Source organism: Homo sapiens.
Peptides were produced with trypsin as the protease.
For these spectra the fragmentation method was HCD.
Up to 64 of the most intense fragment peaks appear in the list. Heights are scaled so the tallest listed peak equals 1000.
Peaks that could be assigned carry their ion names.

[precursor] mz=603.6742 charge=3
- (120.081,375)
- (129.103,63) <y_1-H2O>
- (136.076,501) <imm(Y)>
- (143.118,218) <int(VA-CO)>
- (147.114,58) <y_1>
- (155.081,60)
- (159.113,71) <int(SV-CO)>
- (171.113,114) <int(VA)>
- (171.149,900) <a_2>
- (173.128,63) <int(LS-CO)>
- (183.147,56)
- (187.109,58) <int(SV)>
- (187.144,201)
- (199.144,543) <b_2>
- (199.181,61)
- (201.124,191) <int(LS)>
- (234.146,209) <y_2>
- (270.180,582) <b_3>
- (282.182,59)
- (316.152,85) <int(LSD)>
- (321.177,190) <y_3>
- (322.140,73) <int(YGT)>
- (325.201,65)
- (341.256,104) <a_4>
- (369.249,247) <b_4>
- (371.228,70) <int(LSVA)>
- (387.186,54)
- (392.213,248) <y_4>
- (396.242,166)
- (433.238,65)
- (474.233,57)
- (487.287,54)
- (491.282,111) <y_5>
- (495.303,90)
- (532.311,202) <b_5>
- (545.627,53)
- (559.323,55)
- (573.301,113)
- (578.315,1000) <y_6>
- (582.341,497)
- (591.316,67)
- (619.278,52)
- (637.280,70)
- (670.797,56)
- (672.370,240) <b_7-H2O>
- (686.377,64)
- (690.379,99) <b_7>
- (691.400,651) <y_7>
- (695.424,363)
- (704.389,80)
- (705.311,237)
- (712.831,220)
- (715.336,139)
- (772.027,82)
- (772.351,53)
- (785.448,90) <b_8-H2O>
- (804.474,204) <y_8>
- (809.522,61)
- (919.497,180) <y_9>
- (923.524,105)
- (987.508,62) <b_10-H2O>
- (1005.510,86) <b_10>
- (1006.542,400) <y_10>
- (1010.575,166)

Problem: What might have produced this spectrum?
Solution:
#1 VVAVYGTLSDLLSVASSK (prob. 0.99)

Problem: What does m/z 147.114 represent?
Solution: m/z 147.114 is y_1: the last residue (K), charge 1+.